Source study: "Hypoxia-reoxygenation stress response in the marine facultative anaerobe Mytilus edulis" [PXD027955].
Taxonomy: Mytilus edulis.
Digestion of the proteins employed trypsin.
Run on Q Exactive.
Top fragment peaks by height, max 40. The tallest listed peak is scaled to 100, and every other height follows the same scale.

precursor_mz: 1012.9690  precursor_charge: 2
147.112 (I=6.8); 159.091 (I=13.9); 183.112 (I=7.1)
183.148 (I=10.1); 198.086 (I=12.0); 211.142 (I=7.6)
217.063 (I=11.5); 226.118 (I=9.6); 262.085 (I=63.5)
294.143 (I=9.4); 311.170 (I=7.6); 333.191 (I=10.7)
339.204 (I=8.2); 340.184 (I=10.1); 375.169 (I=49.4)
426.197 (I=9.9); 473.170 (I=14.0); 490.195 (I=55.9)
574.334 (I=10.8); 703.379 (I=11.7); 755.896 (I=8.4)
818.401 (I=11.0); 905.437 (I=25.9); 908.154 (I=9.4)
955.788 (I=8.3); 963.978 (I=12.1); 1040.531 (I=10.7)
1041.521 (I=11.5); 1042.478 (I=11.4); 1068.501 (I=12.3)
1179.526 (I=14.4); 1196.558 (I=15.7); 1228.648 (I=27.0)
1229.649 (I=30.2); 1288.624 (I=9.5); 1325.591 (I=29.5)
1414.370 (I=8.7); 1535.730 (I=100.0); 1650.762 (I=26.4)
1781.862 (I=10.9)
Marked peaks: 147.112: y1 | 159.091: immonium W | 183.148: int. PI-CO | 198.086: b2-CH4SO | 211.142: int. PI | 262.085: b2 | 311.170: b3-CH4SO | 333.191: y2 | 340.184: int. PIE | 375.169: b3 | 426.197: b4-CH4SO | 473.170: b4-NH3 | 490.195: b4 | 574.334: y4 | 703.379: y5 | 818.401: y6 | 905.437: y7 | 1068.501: y8 | 1179.526: y9-NH3 | 1196.558: y9 | 1325.591: y10 | 1535.730: y12 | 1650.762: y13
Best match: M[+15.9949]NLDPIEQYSDEQLWK
Reliability: 99%
Also possible: none
Chemical formula: C89H133N21O31S; Share of listed intensity explained: 72%; Cleavages seen: 12 of 15; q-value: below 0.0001; Residues the ladder does not order: M1-N2, P5-I6, Q13-L14